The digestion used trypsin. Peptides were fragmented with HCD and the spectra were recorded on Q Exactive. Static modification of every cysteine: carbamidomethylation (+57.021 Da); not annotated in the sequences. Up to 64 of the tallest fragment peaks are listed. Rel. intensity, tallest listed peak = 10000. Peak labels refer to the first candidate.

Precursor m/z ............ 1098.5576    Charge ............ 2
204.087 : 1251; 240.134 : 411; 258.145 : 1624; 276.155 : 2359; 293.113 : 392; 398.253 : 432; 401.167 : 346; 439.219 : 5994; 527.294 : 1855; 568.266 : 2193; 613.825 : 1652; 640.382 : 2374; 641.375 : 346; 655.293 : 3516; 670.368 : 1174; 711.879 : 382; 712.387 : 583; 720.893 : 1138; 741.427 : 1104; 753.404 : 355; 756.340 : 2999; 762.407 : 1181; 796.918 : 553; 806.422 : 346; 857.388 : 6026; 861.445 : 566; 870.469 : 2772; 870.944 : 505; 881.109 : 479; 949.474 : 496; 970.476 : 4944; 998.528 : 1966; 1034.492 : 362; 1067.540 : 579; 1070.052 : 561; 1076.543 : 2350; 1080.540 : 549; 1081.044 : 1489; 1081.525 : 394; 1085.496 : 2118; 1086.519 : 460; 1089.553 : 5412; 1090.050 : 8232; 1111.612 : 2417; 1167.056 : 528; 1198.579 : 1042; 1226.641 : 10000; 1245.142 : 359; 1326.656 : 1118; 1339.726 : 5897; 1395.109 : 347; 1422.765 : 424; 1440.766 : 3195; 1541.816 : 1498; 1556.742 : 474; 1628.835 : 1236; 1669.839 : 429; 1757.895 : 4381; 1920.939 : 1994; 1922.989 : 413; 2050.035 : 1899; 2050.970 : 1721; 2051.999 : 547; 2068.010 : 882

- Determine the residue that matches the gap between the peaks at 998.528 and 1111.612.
  With a residue mass of 113.084, leucine or isoleucine (L/I) matches the gap of 113.084.

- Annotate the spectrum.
  276.155 → y2+
439.219 → y3+
568.266 → y4+
655.293 → y5+
756.340 → y6+
857.388 → y7+
970.476 → y8+
1085.496 → y9+
1198.579 → y10+
1326.656 → y11+
1556.742 → y13+
1669.839 → y14+
398.253 → b3+
527.294 → b4+
640.382 → b5+
741.427 → b6+
870.469 → b7+
998.528 → b8+
1111.612 → b9+
1226.641 → b10+
613.825 → b10++
1339.726 → b11+
670.368 → b11++
1440.766 → b12+
720.893 → b12++
1541.816 → b13+
1628.835 → b14+
1757.895 → b15+
1920.939 → b16+
2050.035 → b17+
258.145 → y2-H2O+
1422.765 → b12-H2O+
711.879 → b12-H2O++
712.387 → b12-NH3++
762.407 → b13-H2O++
806.422 → b14-NH3++
870.944 → b15-NH3++
1089.553 → precursor-H2O++
1090.050 → precursor-NH3++
293.113 → EY internal

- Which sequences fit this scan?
  RIQEITEQLDITTSEYEK
Probability correct: 0.99

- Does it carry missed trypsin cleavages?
  1 altogether: after R1.

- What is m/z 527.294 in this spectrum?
  The identity of the m/z 527.294 peak is b4+: the first 4 residues (RIQE), charge 1+.

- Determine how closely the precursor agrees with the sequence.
  Referenced to the computed m/z of 1098.5552, the error is +2.2 ppm.